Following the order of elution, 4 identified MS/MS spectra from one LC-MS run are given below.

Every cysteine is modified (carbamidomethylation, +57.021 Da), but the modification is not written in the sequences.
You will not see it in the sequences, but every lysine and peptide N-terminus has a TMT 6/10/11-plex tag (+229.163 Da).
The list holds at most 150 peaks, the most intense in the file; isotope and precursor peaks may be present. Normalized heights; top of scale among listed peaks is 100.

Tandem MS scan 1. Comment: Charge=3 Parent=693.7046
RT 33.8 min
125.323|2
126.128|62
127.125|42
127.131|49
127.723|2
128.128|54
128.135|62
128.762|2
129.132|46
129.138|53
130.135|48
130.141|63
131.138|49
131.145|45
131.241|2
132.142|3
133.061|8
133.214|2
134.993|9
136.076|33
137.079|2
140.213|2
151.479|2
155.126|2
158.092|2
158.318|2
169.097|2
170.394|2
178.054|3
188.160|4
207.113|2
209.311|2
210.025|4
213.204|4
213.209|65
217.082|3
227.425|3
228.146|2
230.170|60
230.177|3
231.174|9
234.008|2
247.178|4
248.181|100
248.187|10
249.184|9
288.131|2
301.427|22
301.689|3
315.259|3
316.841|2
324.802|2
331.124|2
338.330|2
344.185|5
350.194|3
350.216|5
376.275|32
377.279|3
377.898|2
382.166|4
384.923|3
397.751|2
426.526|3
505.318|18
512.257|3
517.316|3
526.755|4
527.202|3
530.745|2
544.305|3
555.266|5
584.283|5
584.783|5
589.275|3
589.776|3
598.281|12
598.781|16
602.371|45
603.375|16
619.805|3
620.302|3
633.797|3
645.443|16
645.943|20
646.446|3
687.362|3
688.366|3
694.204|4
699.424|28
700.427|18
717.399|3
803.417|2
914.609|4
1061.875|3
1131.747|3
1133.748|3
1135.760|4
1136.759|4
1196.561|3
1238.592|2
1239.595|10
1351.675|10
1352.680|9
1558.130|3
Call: DRADGSGYGSALPPEK via the M+1 peak (confidence 0.85)
PTMs: only the fixed ones; Observed mass: 2078.092 Da (M+1 peak)
What each peak is:
- 126.128: reporter
- 127.125: reporter
- 127.131: reporter
- 128.128: reporter
- 128.135: reporter
- 129.132: reporter
- 129.138: reporter
- 130.135: reporter
- 130.141: reporter
- 131.138: reporter
- 131.145: reporter
- 132.142: reporter M+1
- 136.076: immonium Y
- 137.079: immonium Y M+1
- 230.170: cleaved tag
- 231.174: cleaved tag M+1
- 301.689: y3 2+
- 331.124: internal ADGS
- 344.185: b4 2+
- 350.216: y4 2+
- 376.275: y1
- 377.279: y1 M+1
- 397.751: y5-H2O 2+
- 505.318: y2
- 589.275: b10-H2O 2+
- 589.776: b10-H2O 2+ M+1
- 598.281: b10 2+
- 598.781: b10 2+ M+1
- 602.371: y3
- 603.375: y3 M+1
- 633.797: b11 2+
- 687.362: b4
- 688.366: b4 M+1
- 699.424: y4
- 700.427: y4 M+1

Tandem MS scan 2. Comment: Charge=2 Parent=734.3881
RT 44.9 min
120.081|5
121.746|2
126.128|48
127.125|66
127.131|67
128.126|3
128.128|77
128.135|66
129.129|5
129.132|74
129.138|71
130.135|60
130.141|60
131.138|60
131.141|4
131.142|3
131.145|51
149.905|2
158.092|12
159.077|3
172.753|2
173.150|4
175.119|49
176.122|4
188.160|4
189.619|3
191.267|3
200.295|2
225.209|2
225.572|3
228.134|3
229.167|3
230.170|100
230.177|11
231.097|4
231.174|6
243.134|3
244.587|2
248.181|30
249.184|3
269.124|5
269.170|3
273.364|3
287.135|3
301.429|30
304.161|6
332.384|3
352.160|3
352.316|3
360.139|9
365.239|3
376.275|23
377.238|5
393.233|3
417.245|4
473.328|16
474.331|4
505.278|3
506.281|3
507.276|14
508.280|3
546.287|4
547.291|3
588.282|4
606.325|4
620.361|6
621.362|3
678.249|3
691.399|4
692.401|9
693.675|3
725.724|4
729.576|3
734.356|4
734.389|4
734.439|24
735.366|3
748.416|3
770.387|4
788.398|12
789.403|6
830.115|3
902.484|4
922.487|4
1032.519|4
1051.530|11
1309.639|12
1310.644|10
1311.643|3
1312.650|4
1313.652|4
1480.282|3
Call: YNLATEEIER via the M+1 peak (confidence 0.99)
PTMs: only the fixed ones; Observed mass: 1466.762 Da (M+1 peak)
What each peak is:
- 126.128: reporter
- 127.125: reporter
- 127.131: reporter
- 128.126: reporter
- 128.128: reporter
- 128.135: reporter
- 129.129: reporter
- 129.132: reporter
- 129.138: reporter
- 130.135: reporter
- 130.141: reporter
- 131.138: reporter
- 131.141: reporter
- 131.142: reporter
- 131.145: reporter
- 158.092: y1-NH3
- 175.119: y1
- 176.122: y1 M+1
- 230.170: cleaved tag
- 231.174: cleaved tag M+1
- 287.135: y2-NH3
- 304.161: y2
- 360.139: internal TEE
- 365.239: a1
- 393.233: b1
- 417.245: y3
- 507.276: b2
- 508.280: b2 M+1
- 546.287: y4
- 547.291: y4 M+1
- 620.361: b3
- 621.362: b3 M+1
- 691.399: b4
- 692.401: b4 M+1
- 1032.519: b7-H2O

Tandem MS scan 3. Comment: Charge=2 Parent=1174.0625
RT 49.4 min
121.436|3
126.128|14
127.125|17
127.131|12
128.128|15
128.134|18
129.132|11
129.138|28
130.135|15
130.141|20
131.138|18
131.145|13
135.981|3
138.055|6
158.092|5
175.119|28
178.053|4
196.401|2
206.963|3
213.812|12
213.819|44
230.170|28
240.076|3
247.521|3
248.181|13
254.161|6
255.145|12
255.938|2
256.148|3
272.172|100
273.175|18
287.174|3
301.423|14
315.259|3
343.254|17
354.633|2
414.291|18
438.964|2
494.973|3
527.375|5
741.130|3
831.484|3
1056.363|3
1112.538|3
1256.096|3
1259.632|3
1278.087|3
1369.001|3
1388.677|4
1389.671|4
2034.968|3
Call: LAISTDGEQDEAVPCSGDPR via the M+1 peak (confidence 0.90)
PTMs: only the fixed ones; Observed mass: 2346.110 Da (M+1 peak)
What each peak is:
- 126.128: reporter
- 127.125: reporter
- 127.131: reporter
- 128.128: reporter
- 128.134: reporter
- 129.132: reporter
- 129.138: reporter
- 130.135: reporter
- 130.141: reporter
- 131.138: reporter
- 131.145: reporter
- 158.092: y1-NH3
- 175.119: y1
- 230.170: cleaved tag
- 254.161: y2-H2O
- 255.145: y2-NH3
- 256.148: y2-NH3 M+1
- 272.172: y2
- 273.175: y2 M+1
- 315.259: a1
- 343.254: b1
- 414.291: b2
- 527.375: b3
- 1259.632: b10
- 1388.677: b11
- 1389.671: b11 M+1

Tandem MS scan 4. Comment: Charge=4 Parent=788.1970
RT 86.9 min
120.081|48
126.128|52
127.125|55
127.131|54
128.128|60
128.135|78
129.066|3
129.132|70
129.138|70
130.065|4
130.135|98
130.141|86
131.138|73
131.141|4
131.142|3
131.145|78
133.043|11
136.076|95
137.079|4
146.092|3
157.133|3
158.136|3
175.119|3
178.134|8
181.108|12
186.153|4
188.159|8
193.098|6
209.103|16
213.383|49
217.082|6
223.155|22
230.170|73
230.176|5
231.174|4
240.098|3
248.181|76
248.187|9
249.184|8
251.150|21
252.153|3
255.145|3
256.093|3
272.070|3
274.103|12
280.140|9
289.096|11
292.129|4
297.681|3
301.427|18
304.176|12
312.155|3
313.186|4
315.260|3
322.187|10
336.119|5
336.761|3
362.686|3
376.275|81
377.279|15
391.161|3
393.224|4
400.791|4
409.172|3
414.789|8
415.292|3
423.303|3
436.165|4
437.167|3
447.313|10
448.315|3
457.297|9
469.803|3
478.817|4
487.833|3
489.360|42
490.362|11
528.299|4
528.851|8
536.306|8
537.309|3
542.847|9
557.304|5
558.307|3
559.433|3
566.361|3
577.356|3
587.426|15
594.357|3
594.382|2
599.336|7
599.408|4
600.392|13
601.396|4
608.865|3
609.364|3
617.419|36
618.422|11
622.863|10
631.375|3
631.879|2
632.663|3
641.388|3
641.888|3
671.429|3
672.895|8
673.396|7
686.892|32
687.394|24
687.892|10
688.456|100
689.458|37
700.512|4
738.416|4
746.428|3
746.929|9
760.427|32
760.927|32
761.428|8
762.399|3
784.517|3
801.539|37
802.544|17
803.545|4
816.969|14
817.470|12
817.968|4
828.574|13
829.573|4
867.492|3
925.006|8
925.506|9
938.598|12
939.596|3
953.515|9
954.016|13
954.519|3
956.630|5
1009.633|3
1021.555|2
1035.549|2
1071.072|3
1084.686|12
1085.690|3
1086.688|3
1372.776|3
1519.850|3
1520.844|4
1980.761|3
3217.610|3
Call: KLQQQCQFITDGYAAHLAQLK via the M+1 peak (confidence 0.99)
PTMs: only the fixed ones; Observed mass: 3148.759 Da (M+1 peak)
What each peak is:
- 120.081: immonium F
- 126.128: reporter
- 127.125: reporter
- 127.131: reporter
- 128.128: reporter
- 128.135: reporter
- 129.132: reporter
- 129.138: reporter
- 130.135: reporter
- 130.141: reporter
- 131.138: reporter
- 131.141: reporter
- 131.142: reporter
- 131.145: reporter
- 133.043: immonium C(cam)
- 136.076: immonium Y
- 137.079: immonium Y M+1
- 181.108: internal AH-CO
- 209.103: internal AH
- 217.082: internal TD
- 223.155: internal HL-CO
- 230.170: cleaved tag
- 231.174: cleaved tag M+1
- 251.150: internal HL
- 252.153: internal HL M+1
- 256.093: internal TDG-H2O
- 274.103: internal TDG
- 280.140: internal AAH
- 289.096: internal QC
- 292.129: internal GYA
- 313.186: internal LAQ
- 322.187: internal AHL
- 336.119: internal DGY
- 376.275: y1
- 377.279: y1 M+1
- 393.224: internal AAHL
- 414.789: b3 2+
- 415.292: b3 2+ M+1
- 436.165: internal CQF
- 437.167: internal TDGY
- 469.803: y6 2+
- 478.817: b4 2+
- 489.360: y2
- 490.362: y2 M+1
- 542.847: b5 2+
- 559.433: a1
- 587.426: b1
- 599.408: y3-H2O
- 600.392: y3-NH3
- 601.396: y3-NH3 M+1
- 617.419: y3
- 618.422: y3 M+1
- 622.863: b6 2+
- 671.429: y4-NH3
- 686.892: b7 2+
- 687.394: b7 2+ M+1
- 687.892: b7 2+ M+2
- 688.456: y4
- 689.458: y4 M+1
- 700.512: b2
- 760.427: b8 2+
- 760.927: b8 2+ M+1
- 761.428: b8 2+ M+2
- 784.517: y5-NH3
- 801.539: y5
- 802.544: y5 M+1
- 803.545: y5 M+2
- 816.969: b9 2+
- 817.470: b9 2+ M+1
- 817.968: b9 2+ M+2
- 828.574: b3
- 829.573: b3 M+1
- 867.492: b10 2+
- 925.006: b11 2+
- 925.506: b11 2+ M+1
- 938.598: y6
- 939.596: y6 M+1
- 953.515: b12 2+
- 954.016: b12 2+ M+1
- 954.519: b12 2+ M+2
- 956.630: b4
- 1009.633: y7
- 1084.686: b5
- 1085.690: b5 M+1
- 1086.688: b5 M+2
- 1372.776: b7
- 1519.850: b8
- 1520.844: b8 M+1

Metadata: The sample was sourced from Mus musculus. Conditions of this sample: run type: fraction series; material: hippocampus; time: 12 months of age; extract: RIPA-insoluble fraction (8 M urea, 2% SDS); tmt mix: wild type and N40K transgenic; fraction: 30. Peptides were produced with trypsin as the protease. These are HCD spectra acquired on Q Exactive HF.